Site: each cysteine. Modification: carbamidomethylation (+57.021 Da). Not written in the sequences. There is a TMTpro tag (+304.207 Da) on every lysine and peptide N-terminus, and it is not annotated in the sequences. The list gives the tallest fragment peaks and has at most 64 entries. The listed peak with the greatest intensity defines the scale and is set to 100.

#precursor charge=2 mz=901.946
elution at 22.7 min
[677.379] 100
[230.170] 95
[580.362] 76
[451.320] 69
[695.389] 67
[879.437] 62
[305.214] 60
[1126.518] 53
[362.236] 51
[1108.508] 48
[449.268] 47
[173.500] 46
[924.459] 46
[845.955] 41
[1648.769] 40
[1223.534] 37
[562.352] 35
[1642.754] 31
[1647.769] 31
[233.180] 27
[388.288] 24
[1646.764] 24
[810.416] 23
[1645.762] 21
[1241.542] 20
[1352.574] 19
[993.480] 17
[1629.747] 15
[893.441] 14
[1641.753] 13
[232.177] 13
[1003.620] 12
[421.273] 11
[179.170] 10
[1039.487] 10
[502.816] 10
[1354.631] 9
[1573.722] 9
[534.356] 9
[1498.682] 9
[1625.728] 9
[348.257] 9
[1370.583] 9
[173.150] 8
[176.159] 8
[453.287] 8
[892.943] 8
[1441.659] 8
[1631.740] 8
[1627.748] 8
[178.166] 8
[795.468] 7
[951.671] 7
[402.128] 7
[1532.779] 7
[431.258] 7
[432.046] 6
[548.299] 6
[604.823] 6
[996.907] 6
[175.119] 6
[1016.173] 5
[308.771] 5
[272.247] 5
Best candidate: GSLDSDNDDEK
P(correct): 99%
Calculated monoisotopic mass: 1801.8827 Da
Explained intensity: 59%
Cleavages seen: 10 of 10
Observed mass: 1801.877 Da
Fragment assignments:
[677.379] 100 (b4+)
[230.170] 95 (unassigned)
[580.362] 76 (y2+)
[451.320] 69 (y1+)
[695.389] 67 (y3+)
[879.437] 62 (b6+)
[305.214] 60 (cleaved tag)
[1126.518] 53 (y7+)
[362.236] 51 (b1+)
[1108.508] 48 (b8+)
[449.268] 47 (b2+)
[173.500] 46 (unassigned)
[924.459] 46 (y5+)
[845.955] 41 (unassigned)
[1648.769] 40 (unassigned)
[1223.534] 37 (b9+)
[562.352] 35 (b3+)
[1642.754] 31 (unassigned)
[1647.769] 31 (unassigned)
[233.180] 27 (unassigned)
[388.288] 24 (unassigned)
[1646.764] 24 (unassigned)
[810.416] 23 (y4+)
[1645.762] 21 (unassigned)
[1241.542] 20 (y8+)
[1352.574] 19 (b10+)
[993.480] 17 (b7+)
[1629.747] 15 (unassigned)
[893.441] 14 (p-NH3++)
[1641.753] 13 (unassigned)
[232.177] 13 (unassigned)
[1003.620] 12 (unassigned)
[421.273] 11 (a2+)
[179.170] 10 (unassigned)
[1039.487] 10 (y6+)
[502.816] 10 (unassigned)
[1354.631] 9 (y9+)
[1573.722] 9 (unassigned)
[534.356] 9 (a3+)
[1498.682] 9 (unassigned)
[1625.728] 9 (unassigned)
[348.257] 9 (unassigned)
[1370.583] 9 (unassigned)
[173.150] 8 (unassigned)
[176.159] 8 (unassigned)
[453.287] 8 (unassigned)
[892.943] 8 (p-H2O++)
[1441.659] 8 (y10+)
[1631.740] 8 (unassigned)
[1627.748] 8 (unassigned)
[178.166] 8 (unassigned)
[795.468] 7 (unassigned)
[951.671] 7 (unassigned)
[402.128] 7 (unassigned)
[1532.779] 7 (unassigned)
[431.258] 7 (b2-H2O+)
[432.046] 6 (unassigned)
[548.299] 6 (unassigned)
[604.823] 6 (unassigned)
[996.907] 6 (unassigned)
[175.119] 6 (unassigned)
[1016.173] 5 (unassigned)
[308.771] 5 (unassigned)
[272.247] 5 (unassigned)

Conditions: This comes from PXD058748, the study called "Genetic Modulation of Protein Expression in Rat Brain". The sample comes from Rattus norvegicus. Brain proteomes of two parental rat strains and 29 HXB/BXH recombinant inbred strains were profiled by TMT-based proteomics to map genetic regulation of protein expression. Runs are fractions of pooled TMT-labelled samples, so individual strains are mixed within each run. Experimental condition: material: whole brain. Proteins were cut into peptides with trypsin. MS instrument: Orbitrap Fusion | fragmentation: HCD.